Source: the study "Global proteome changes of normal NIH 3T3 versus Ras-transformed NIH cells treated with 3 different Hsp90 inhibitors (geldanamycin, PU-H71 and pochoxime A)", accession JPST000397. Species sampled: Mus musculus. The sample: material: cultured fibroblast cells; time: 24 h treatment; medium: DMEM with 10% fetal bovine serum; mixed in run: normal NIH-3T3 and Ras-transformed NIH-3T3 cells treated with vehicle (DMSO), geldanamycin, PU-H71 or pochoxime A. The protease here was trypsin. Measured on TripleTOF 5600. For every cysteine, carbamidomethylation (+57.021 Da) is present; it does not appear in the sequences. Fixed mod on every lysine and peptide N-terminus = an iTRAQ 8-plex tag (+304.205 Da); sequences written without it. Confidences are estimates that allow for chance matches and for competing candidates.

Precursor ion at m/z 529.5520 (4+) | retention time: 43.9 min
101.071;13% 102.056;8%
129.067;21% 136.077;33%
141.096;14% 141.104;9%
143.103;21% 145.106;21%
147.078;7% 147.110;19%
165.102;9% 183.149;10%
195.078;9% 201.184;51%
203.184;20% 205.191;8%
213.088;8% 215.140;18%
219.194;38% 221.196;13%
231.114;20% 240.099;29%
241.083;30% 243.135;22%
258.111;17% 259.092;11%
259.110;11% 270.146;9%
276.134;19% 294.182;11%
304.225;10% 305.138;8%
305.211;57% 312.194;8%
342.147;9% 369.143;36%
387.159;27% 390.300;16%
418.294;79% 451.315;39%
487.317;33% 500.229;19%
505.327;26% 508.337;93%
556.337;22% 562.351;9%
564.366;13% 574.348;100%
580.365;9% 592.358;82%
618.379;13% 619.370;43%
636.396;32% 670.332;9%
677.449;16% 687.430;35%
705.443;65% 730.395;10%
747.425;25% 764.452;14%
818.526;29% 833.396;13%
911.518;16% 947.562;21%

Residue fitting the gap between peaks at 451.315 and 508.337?
Between the peaks lies a gap of 57.022, matching glycine (G), for which the residue mass is 57.021.

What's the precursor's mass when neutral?
Applying (m/z − 1.00728) × 4 yields 2114.179 Da.

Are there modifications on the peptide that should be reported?
No.

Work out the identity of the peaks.
451.315 is y1 +K, 508.337 is y2 +G, 636.396 is y3 +Q, 764.452 is y4 +Q, 911.518 is y5 +F, 418.294 is b1 +I, 505.327 is b2 +S, 592.358 is b3 +S, 705.443 is b4 +L, 818.526 is b5 +L, 947.562 is b6 +E, 619.370 is y3-NH3, 747.425 is y4-NH3, 487.317 is b2-H2O, 574.348 is b3-H2O, 687.430 is b4-H2O, 390.300 is a1, 564.366 is a3, 677.449 is a4, 241.083 is int(EE-H2O), 259.092 is int(EE), 276.134 is int(QF), 500.229 is int(LEEQ), 101.071 is Imm-Q, 102.056 is Imm-E, 305.211 is intact tag

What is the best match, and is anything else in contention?
ISSLLEEQFQQGK (99%)

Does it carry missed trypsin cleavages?
No site was missed.